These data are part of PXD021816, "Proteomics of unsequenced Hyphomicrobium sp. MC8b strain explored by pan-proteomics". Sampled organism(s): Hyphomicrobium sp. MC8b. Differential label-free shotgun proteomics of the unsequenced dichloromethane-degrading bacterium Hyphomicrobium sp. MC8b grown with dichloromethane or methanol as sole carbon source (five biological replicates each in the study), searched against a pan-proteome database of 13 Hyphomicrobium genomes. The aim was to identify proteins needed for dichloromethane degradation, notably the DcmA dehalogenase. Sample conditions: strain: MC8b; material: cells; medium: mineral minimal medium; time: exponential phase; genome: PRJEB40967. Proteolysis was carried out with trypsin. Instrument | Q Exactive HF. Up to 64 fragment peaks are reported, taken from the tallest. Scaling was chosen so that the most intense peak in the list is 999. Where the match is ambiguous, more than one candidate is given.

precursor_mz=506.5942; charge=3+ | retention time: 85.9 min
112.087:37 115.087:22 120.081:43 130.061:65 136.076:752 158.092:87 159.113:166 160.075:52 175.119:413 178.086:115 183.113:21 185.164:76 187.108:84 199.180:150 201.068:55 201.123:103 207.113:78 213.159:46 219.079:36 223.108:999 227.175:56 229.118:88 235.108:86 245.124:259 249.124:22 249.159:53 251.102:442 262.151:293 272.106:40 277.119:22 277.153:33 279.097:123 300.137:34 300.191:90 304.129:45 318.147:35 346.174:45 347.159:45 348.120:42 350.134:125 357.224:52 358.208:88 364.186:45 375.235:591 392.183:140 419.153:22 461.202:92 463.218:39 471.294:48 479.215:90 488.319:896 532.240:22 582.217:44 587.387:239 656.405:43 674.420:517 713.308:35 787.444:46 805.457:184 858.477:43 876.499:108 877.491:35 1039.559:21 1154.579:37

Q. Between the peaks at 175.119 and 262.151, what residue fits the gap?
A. Here the gap is 87.032, a match for serine (S) with its residue mass of 87.032.

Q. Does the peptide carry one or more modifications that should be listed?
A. The answer is no.

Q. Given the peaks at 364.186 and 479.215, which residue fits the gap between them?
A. The observed gap, 115.029, agrees with the residue mass of aspartate (D), 115.027.

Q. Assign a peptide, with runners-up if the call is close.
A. {"SYLDYAMSVIISR": "99%"}

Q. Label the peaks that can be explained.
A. imm(R-NH3) at 112.087, imm(Y) at 136.076, y1-NH3 at 158.092, SV-CO internal at 159.113, y1 at 175.119, IS-H2O internal at 183.113, VI-CO internal at 185.164, SV internal at 187.108, II-CO internal at 199.180, MS-H2O internal at 201.068, IS internal at 201.123, YA-CO internal at 207.113, VI internal at 213.159, MS internal at 219.079, a2 at 223.108, II internal at 227.175, LD internal at 229.118, YA internal at 235.108, y2-NH3 at 245.124, YL-CO internal at 249.159, b2 at 251.102, y2 at 262.151, YL internal at 277.153, DY internal at 279.097, MSV-H2O internal at 300.137, SVI internal at 300.191, MSV internal at 318.147, b3-H2O at 346.174, DYA internal at 350.134, y3-H2O at 357.224, y3-NH3 at 358.208, b3 at 364.186, y3 at 375.235, YLD internal at 392.183, b4-H2O at 461.202, LDYA internal at 463.218, y4-NH3 at 471.294, b4 at 479.215, y4 at 488.319, y5 at 587.387, y6-H2O at 656.405, y6 at 674.420, b6 at 713.308, y7-H2O at 787.444, y7 at 805.457, y8 at 876.499, y9 at 1039.559, y10 at 1154.579

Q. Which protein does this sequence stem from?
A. DNA gyrase subunit A (gyrA, A0A1I7N2R8, Hyphomicrobium facile), residues 30 to 42; the same sequence is also encoded elsewhere (other genes: 1).

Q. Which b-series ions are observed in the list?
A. b2, b3, b4 and b6.